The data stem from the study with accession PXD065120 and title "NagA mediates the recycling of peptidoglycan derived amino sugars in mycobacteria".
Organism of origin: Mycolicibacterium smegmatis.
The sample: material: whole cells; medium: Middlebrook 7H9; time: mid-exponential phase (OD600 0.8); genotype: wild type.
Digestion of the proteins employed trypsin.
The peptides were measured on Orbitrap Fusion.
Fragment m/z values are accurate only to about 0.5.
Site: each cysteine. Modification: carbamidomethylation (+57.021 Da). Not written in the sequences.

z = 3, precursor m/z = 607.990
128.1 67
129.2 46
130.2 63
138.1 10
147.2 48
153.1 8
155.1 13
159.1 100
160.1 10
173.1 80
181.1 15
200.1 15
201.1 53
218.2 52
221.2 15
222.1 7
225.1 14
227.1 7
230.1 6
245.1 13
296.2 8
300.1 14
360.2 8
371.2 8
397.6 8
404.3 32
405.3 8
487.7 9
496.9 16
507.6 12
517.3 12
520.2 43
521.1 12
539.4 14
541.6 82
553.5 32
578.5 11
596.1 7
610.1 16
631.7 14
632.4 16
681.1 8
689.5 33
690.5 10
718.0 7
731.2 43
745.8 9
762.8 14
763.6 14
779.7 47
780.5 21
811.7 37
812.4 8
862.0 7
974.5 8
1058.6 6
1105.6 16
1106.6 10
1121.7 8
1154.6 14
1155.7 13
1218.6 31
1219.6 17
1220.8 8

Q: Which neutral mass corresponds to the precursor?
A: The m/z less the proton mass (1.00728), all multiplied by 3, is 1820.948 Da.

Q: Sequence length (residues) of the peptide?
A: Residue count: 15.

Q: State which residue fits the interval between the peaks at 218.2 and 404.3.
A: Between the peaks lies a gap of 186.1, matching tryptophan (W), for which the residue mass is 186.1.

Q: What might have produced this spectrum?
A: VTPM(ox)DFLRDTLLWAK (99%)

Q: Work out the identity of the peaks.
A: y(1)-NH3 (130.2), y(1) (147.2), immonium W (159.1), a(2) (173.1), y(2)-H2O (200.1), b(2) (201.1), y(2) (218.2), y(3) (404.3), y(3) M+1 (405.3), y(4) (517.3), y(13)(3+) (541.6), y(11)(2+) (689.5), y(12)(2+) (762.8), y(13)(2+) (811.7), y(14)(2+) (862.0)

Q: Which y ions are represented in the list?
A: y1, y2, y3, y4, y11, y12, y13 and y14.

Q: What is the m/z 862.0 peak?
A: You are looking at y(14)(2+) at m/z 862.0, which corresponds to the last 14 residues (TPMDFLRDTLLWAK), charge 2+.

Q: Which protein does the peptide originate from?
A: Putative ligase MSMEG_5435/MSMEI_5285 (MSMEG_5435, A0R3D6), residues 226 to 240.